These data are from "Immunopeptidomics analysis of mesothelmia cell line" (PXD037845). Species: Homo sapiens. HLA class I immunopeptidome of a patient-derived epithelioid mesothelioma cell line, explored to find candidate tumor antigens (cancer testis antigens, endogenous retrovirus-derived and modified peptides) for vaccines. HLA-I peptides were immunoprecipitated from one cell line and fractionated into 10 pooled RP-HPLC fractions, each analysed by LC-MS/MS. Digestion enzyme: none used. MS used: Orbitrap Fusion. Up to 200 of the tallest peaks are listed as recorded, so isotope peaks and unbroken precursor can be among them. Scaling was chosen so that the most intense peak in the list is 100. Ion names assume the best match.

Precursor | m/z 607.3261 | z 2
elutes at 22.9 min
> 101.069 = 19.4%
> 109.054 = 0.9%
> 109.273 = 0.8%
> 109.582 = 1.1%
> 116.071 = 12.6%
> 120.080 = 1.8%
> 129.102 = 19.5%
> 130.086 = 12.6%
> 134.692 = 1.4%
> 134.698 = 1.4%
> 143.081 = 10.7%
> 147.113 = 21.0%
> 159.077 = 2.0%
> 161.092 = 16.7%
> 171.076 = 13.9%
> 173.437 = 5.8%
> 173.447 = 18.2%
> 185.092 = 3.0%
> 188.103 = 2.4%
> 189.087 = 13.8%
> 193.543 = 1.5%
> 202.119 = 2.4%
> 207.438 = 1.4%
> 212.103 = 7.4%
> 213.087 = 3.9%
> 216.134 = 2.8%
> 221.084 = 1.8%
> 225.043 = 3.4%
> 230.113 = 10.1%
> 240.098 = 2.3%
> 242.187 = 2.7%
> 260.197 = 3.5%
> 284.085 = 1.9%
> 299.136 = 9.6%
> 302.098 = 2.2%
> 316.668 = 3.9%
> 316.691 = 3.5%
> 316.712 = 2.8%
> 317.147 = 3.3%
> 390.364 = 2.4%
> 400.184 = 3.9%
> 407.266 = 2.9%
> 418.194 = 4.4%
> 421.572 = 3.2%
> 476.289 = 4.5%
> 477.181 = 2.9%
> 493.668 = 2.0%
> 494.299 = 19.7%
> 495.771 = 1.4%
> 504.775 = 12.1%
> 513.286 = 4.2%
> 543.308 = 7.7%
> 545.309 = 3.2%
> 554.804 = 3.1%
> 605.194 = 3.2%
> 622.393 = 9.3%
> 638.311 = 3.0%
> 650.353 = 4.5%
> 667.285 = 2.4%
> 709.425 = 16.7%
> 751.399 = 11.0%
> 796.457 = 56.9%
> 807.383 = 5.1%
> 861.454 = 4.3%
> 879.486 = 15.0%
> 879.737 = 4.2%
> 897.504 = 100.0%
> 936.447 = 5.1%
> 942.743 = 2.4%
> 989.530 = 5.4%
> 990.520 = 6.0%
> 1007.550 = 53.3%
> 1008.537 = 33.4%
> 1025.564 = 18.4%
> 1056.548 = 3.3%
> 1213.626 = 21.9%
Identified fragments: 147.113 y1 +K, 260.197 y2 +L, 407.266 y3 +F, 494.299 y4 +S, 622.393 y5 +K, 709.425 y6 +S, 796.457 y7 +S, 897.504 y8 +T, 1025.564 y9 +Q, 513.286 y9 2+, 189.087 b2 +ST, 317.147 b3 +Q, 418.194 b4 +T, 807.383 b8, 129.102 y1-H2O, 130.086 y1-NH3, 242.187 y2-H2O, 476.289 y4-H2O, 1007.550 y9-H2O, 1008.537 y9-NH3, 504.775 y9-NH3 2+, 554.804 y10-H2O 2+, 171.076 b2-H2O, 299.136 b3-H2O, 400.184 b4-H2O, 936.447 b9-H2O, 161.092 a2, 202.119 TQ-CO internal, 212.103 TQ-H2O internal, 216.134 SK internal, 230.113 TQ internal, 120.080 immonium F
Top hit: STQTSSKSFLK
Probability: 0.99
Bond coverage: 9 of 10 | Residues the ladder does not order: S1-T2